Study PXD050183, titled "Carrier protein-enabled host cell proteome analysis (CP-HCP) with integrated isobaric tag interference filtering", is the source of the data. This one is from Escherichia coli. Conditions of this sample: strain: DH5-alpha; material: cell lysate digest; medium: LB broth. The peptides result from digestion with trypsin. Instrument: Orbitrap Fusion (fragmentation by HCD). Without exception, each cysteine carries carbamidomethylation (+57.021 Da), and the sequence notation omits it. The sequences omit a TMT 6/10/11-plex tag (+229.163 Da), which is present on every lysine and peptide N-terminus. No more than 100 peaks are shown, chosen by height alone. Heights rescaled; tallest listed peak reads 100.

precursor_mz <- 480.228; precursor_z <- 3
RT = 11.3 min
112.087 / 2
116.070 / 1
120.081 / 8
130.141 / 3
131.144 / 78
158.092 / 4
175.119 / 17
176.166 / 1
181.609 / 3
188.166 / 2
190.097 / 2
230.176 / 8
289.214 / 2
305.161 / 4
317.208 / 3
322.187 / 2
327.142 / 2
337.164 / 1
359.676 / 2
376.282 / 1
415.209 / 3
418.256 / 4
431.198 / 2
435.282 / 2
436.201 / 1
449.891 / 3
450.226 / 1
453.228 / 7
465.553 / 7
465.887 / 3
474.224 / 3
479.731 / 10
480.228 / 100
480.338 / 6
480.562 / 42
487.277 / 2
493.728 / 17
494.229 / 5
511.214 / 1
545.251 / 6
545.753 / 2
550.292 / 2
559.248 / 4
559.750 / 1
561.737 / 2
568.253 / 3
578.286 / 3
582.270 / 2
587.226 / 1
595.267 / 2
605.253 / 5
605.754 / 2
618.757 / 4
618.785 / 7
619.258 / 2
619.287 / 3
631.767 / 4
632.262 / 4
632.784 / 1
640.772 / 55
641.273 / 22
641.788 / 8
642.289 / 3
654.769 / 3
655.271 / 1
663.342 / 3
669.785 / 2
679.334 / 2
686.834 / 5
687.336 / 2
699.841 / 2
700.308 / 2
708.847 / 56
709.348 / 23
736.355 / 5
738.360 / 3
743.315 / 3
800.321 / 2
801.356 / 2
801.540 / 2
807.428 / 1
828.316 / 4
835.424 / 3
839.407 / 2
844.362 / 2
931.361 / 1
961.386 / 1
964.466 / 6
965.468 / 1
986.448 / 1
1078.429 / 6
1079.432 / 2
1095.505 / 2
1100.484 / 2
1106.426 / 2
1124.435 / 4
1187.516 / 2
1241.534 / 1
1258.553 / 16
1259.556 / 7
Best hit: STCTGVEMFR and a sodium ion in place of a proton (+21.982 Da), position not fixed by the fragments
Reliability: 90%
Precursor neutral mass: 1437.662 Da
Annotation: 112.087 [imm(R-NH3)] | 120.081 [imm(F)] | 130.141 [tag reporter] | 131.144 [tag reporter] | 158.092 [y1-NH3] | 175.119 [y1] | 289.214 [a1] | 305.161 [y2-NH3] | 317.208 [b1] | 322.187 [y2] | 418.256 [b2] | 431.198 [y7++] | 436.201 [y3-NH3] | 453.228 [y3] | 474.224 [parent-H2O+++] | 480.228 [parent+++] | 480.562 [parent+++ iso1] | 511.214 [y8++] | 550.292 [a3] | 561.737 [y9++] | 578.286 [b3] | 587.226 [y4-NH3] | 679.334 [b4] | 736.355 [b5] | 743.315 [y6-NH3] | 807.428 [a6] | 835.424 [b6] | 844.362 [y7-NH3] | 986.448 [b7]